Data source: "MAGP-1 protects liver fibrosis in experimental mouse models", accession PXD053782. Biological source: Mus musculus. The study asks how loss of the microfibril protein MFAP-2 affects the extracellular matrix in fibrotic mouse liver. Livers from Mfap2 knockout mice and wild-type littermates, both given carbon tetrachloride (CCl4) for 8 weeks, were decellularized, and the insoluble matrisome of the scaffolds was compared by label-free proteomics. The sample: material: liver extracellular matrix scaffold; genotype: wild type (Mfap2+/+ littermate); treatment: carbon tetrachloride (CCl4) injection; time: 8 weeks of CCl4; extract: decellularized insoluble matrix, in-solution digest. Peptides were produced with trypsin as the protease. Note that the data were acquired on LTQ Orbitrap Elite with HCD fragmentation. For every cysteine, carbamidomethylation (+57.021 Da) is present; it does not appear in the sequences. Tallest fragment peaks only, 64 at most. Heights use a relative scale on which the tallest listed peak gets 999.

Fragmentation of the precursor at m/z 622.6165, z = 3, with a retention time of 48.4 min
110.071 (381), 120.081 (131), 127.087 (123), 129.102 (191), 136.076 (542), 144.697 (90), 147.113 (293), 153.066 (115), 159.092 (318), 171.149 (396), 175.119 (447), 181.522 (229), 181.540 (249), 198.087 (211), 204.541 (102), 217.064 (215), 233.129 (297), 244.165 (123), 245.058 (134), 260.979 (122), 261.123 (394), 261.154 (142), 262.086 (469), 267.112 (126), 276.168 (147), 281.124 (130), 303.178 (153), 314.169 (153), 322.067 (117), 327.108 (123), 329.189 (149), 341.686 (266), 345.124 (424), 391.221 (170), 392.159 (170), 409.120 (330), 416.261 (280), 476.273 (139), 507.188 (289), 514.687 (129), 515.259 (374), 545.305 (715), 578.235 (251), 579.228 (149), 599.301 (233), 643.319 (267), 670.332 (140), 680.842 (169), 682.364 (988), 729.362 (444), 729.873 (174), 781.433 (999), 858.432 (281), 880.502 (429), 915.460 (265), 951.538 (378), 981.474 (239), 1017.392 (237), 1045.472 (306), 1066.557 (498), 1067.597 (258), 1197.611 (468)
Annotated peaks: 110.071 (immonium H); 136.076 (immonium Y); 175.119 (y1); 198.087 (b2-64); 233.129 (internal PY-28); 245.058 (b2-17); 261.123 (internal PY); 262.086 (b2); 303.178 (y2); 341.686 (y5^2); 345.124 (b3-64); 391.221 (y6^2); 409.120 (b3); 416.261 (y3); 476.273 (y8^2); 507.188 (internal PYMD); 545.305 (y4); 599.301 (y10^2); 680.842 (y11^2); 682.364 (y5); 729.362 (y12^2); 781.433 (y6); 880.502 (y7); 951.538 (y8); 1066.557 (y9); 1197.611 (y10)
Sequences that fit:
* M[Oxidation]NM[Oxidation]PYMDAVVHEIQR [confident, 99%]
Modified residues: oxidation on M1 and oxidation on M3
Elemental formula: C78H124N22O25S3
Share of listed intensity explained: 59%
Cleavages seen: 13 of 14
Source protein: Cytochrome P450 2E1 (Cyp2e1, Q05421)
Position in protein: 345-359
Protein's organism: Mus musculus
Measured neutral mass: 1864.828 Da